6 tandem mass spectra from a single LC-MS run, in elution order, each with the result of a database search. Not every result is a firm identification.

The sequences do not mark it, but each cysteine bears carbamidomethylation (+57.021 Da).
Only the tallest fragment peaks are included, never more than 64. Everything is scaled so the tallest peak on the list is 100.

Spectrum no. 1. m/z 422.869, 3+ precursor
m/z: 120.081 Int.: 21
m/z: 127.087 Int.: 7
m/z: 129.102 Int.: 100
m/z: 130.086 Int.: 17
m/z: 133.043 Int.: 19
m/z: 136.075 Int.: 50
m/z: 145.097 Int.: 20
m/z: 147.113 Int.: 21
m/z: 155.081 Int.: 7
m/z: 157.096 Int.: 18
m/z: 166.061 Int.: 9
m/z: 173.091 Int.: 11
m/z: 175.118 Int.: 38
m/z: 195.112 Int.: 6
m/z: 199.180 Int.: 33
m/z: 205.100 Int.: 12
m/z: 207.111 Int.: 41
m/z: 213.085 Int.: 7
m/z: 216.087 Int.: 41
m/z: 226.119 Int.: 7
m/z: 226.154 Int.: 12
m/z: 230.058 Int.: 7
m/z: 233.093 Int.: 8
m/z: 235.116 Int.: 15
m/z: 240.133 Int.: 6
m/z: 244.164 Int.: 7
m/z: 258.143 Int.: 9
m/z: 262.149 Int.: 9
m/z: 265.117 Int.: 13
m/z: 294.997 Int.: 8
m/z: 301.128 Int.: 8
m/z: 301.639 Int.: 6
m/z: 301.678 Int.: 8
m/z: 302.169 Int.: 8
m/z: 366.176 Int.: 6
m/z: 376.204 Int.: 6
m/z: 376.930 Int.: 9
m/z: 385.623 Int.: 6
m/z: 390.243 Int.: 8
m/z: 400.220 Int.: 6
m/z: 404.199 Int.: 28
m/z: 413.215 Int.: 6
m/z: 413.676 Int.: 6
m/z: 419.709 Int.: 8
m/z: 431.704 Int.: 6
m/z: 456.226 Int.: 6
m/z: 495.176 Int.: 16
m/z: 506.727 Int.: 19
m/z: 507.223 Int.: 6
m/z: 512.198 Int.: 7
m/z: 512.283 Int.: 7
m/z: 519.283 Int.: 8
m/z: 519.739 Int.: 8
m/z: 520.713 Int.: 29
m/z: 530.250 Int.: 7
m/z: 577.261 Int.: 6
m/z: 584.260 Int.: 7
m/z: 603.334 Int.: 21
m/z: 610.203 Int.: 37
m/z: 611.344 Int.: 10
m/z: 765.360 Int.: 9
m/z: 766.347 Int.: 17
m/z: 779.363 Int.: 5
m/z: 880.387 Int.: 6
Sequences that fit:
#1 LICNSCEKSR | 99%
Termini: one end was not made by the enzyme
Peak assignments: y1 (175.12); y2 (262.15); y3 (390.24); y4 (519.28); y6 (766.35); y7 (880.39); y8(2+) (520.71); y8-NH3(2+) (512.20); a2 (199.18); imm. C(cam) (133.04)

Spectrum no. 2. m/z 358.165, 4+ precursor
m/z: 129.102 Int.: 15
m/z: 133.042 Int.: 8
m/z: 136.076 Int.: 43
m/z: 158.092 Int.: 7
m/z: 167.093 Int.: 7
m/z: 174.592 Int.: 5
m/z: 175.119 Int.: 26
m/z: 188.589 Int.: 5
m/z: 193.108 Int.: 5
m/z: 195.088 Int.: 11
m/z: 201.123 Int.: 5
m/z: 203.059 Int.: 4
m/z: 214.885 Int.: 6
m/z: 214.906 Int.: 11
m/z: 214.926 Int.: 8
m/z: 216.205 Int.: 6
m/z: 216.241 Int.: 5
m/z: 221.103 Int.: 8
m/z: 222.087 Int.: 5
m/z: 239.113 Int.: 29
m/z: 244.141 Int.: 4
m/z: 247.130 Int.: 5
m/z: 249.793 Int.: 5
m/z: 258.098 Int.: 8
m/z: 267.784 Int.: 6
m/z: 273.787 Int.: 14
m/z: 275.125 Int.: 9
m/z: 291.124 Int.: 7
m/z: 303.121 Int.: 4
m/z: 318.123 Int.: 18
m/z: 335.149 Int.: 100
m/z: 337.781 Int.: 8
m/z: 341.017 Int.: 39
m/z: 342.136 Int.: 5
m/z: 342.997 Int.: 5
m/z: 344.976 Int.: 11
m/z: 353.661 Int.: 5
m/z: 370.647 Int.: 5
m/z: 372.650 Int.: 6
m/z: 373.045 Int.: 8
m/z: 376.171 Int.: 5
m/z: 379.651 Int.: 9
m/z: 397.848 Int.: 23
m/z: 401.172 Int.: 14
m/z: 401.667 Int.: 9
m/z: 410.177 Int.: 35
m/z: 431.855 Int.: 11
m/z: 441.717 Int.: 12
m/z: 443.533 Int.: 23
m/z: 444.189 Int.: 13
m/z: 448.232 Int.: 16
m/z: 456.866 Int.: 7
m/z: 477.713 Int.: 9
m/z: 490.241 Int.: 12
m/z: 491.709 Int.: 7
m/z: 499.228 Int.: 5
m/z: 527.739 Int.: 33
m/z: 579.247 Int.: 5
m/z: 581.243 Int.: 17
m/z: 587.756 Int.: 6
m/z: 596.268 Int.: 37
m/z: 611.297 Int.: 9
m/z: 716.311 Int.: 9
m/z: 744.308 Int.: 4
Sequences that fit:
#1 THHGDRDYLCR | 99%
Termini: one end was not made by the enzyme
Peak assignments: y1 (175.12); y2 (335.15); y3 (448.23); y4 (611.30); y6(2+) (441.72); y7(2+) (499.23); y8(2+) (527.74); y9(2+) (596.27); y9(3+) (397.85); y10(3+) (443.53); b2 (239.11); b3 (376.17); b3(2+) (188.59); b7(2+) (410.18); b7(3+) (273.79); b8(2+) (491.71); y1-NH3 (158.09); y2-NH3 (318.12); y9-NH3(2+) (587.76); b2-H2O (221.10); b7-H2O(2+) (401.17); b7-NH3(2+) (401.67); p-H2O(4+) (353.66); int HG-CO (167.09); int HG (195.09); int HH-CO (247.13); int HH (275.13); imm. C(cam) (133.04); imm. Y (136.08)

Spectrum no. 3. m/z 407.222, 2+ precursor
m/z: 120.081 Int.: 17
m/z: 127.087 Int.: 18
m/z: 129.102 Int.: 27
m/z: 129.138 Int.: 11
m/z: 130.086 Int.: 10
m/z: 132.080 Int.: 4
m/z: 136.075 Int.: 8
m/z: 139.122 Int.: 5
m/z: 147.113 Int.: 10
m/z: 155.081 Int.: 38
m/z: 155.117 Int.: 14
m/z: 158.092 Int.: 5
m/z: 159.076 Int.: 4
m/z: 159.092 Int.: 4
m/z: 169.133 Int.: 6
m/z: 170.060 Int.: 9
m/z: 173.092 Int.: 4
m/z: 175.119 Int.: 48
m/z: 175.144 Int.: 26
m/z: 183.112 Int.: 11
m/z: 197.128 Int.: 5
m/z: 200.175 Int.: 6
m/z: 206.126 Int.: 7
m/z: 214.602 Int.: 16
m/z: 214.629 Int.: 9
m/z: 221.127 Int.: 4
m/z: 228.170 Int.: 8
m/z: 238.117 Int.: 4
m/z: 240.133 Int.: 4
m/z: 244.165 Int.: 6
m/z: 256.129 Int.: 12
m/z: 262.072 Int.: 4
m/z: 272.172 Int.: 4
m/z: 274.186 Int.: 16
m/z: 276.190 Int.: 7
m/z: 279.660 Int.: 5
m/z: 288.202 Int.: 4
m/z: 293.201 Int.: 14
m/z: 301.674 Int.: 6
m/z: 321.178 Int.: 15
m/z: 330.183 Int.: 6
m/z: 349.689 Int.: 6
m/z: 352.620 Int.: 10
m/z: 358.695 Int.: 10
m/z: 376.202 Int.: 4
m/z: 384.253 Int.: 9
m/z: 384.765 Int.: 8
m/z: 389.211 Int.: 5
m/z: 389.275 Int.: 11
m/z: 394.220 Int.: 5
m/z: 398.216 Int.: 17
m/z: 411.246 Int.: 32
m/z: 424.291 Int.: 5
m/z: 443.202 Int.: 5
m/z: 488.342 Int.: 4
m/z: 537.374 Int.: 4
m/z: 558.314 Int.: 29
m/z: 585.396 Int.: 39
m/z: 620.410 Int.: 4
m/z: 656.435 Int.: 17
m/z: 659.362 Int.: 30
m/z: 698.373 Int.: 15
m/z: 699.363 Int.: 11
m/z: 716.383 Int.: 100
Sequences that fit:
#1 PGTFHVR | 99%
Termini: one end was not made by the enzyme
Peak assignments: y1 (175.12); y2 (274.19); y3 (411.25); y4 (558.31); y4(2+) (279.66); y5 (659.36); y5(2+) (330.18); y6 (716.38); y6(2+) (358.70); b2 (155.08); b3 (256.13); y1-NH3 (158.09); y3-NH3 (394.22); y5-H2O(2+) (321.18); y6-H2O (698.37); y6-H2O(2+) (349.69); b3-H2O (238.12); a2 (127.09); p-H2O(2+) (398.22); int GT (159.08); int GTFH (443.20); imm. F (120.08)

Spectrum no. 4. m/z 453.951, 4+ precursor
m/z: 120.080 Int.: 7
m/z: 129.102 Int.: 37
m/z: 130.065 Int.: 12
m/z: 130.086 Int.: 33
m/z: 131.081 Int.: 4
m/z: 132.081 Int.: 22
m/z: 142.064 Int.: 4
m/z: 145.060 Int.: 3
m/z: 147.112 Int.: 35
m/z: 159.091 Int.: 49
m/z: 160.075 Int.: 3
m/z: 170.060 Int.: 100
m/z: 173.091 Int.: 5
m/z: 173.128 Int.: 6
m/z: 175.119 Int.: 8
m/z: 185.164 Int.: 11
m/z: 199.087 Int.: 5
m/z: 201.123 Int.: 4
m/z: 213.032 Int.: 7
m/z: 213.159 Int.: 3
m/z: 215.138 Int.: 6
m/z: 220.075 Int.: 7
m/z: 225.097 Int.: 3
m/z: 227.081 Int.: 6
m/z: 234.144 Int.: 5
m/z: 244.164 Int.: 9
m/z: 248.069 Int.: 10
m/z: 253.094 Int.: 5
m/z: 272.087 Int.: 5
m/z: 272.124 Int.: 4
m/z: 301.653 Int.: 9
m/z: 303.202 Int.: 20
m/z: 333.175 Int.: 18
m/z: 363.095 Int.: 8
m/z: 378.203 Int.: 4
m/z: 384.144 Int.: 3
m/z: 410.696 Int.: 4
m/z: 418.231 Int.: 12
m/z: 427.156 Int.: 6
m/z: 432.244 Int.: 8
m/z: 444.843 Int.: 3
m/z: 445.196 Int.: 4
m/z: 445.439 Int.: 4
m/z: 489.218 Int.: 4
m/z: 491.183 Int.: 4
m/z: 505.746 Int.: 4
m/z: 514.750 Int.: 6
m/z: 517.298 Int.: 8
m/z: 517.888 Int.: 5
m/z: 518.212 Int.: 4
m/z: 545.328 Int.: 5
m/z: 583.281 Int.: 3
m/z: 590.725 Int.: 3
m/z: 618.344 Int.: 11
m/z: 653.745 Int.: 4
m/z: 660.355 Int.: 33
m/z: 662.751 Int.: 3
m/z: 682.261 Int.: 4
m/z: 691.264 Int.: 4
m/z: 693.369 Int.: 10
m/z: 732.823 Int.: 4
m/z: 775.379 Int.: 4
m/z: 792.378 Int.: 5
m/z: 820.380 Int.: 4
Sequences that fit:
#1 WGSSDDHGSEHTVDGVK | 99%
Termini: one end was not made by the enzyme
Peak assignments: y1 (147.11); y3 (303.20); y4 (418.23); y5 (517.30); y6 (618.34); y7(2+) (378.20); y10(2+) (514.75); y11(2+) (583.28); y1-H2O (129.10); y1-NH3 (130.09); y10-H2O(2+) (505.75); y14-H2O(2+) (732.82); b7-H2O(2+) (384.14); int VDG (272.12); imm. W (159.09)

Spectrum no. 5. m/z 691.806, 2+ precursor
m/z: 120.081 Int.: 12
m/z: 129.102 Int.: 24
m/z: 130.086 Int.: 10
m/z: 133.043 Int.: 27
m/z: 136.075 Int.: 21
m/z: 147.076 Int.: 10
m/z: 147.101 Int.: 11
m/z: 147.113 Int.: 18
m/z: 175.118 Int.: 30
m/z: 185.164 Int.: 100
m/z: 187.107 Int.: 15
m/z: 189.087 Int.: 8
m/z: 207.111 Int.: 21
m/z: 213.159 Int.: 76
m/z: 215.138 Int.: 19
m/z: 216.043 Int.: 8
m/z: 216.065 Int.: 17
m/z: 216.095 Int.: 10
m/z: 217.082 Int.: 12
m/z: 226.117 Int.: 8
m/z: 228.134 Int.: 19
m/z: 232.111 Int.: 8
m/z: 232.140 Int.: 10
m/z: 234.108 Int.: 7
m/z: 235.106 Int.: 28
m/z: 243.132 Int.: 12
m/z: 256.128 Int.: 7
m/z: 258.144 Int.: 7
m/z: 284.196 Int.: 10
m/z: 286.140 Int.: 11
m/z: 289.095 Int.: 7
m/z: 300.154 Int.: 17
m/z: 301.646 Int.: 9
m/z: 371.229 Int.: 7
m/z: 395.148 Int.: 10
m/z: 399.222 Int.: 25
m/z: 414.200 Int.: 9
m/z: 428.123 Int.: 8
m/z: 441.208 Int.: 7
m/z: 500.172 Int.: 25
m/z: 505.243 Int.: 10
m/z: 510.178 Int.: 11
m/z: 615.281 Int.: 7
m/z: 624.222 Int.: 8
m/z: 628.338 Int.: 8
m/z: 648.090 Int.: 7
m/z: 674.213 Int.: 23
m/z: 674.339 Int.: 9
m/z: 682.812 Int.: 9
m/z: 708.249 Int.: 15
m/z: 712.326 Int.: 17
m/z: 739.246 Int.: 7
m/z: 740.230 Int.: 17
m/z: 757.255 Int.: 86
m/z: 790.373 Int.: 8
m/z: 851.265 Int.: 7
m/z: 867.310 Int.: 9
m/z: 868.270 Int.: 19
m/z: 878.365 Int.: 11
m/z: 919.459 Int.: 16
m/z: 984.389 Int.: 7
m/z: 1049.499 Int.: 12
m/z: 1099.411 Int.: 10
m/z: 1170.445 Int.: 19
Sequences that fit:
#1 VLADVQPCHDND | 80%
#2 none of these | 20%
Peak assignments: y4 (500.17); y6 (757.26); y8 (984.39); y9 (1099.41); y10 (1170.45); b2 (213.16); b3 (284.20); b4 (399.22); y6-H2O (739.25); y6-NH3 (740.23); y7-H2O (867.31); a2 (185.16); a4 (371.23); int ADV (286.14); int LAD (300.15); int PCH (395.15); int ADVQ (414.20); int PCHD (510.18); int PCHDN (624.22); imm. C(cam) (133.04)

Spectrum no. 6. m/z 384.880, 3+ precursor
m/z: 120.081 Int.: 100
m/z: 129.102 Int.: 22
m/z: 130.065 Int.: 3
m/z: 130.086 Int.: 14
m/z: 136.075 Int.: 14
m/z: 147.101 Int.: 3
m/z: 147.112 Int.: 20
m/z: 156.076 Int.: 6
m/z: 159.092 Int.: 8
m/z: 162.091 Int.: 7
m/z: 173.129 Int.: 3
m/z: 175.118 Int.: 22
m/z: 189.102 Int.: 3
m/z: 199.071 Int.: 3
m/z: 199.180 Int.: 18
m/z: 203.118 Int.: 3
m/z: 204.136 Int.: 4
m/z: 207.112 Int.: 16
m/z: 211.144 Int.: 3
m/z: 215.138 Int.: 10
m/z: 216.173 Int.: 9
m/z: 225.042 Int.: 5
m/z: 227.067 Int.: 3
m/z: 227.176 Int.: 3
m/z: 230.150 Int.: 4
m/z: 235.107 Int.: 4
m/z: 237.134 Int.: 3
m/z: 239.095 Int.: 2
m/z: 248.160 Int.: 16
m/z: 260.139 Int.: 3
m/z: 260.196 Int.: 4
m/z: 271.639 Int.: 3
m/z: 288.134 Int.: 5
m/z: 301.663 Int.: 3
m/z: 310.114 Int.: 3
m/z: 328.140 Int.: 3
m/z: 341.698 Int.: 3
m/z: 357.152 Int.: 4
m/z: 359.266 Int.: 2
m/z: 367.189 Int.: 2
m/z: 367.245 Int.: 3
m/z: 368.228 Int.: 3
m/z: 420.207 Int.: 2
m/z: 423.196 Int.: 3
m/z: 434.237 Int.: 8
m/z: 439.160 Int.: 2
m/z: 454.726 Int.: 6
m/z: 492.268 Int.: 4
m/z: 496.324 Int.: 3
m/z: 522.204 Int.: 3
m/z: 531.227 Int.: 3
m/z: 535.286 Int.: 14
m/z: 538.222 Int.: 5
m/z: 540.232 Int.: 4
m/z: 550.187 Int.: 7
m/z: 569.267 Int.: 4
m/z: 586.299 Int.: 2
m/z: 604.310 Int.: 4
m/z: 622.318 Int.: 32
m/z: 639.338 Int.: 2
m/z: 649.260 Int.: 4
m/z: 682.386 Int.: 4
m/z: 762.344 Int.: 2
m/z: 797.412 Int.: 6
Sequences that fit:
#1 LLEDGEHVIK | 99%
Termini: one end was not made by the enzyme
Peak assignments: y1 (147.11); y2 (260.20); y3 (359.27); y4 (496.32); y6 (682.39); y6(2+) (341.70); y7 (797.41); b2 (227.18); y1-H2O (129.10); y1-NH3 (130.09); y8-H2O(2+) (454.73); a2 (199.18)

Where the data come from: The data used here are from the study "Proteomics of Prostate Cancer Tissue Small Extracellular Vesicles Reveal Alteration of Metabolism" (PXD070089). The biological material was derived from Mus musculus. Conditions of this sample: material: prostate tissue small extracellular vesicles; extract: ultracentrifugation with iodixanol density cushion. Protein cleavage by trypsin. Spectra were recorded on Q Exactive HF using HCD fragmentation.